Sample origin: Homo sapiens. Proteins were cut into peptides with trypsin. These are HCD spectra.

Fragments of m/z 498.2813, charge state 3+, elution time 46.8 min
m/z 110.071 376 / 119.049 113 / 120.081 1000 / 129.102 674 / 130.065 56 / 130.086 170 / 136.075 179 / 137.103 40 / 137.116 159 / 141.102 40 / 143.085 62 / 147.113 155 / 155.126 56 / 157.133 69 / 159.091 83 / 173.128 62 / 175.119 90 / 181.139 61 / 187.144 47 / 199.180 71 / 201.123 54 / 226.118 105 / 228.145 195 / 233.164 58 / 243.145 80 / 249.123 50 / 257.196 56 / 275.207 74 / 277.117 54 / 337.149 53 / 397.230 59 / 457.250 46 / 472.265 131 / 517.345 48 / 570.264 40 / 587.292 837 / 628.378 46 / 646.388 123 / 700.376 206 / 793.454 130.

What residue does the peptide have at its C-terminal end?
Lysine (K)

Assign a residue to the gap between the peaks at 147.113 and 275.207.
The gap is 128.094, which matches lysine (K), residue mass 128.095.

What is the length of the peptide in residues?
A total of 12 residues.

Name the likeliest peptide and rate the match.
1. RAPFDLFENKKK, probability 0.99

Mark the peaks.
mz,ion
120.081,imm(F)
587.292,b5
129.102,y1-H2O
700.376,b6
228.145,b2
130.086,y1-NH3
147.113,y1
472.265,b4
793.454,y6
646.388,y5
243.145,internal NK
275.207,y2
397.230,y6^2
257.196,y2-H2O
277.117,internal FE
249.123,internal FE-CO
517.345,y4
628.378,y5-H2O
570.264,b5-NH3

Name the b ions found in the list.
b2, b4, b5 and b6.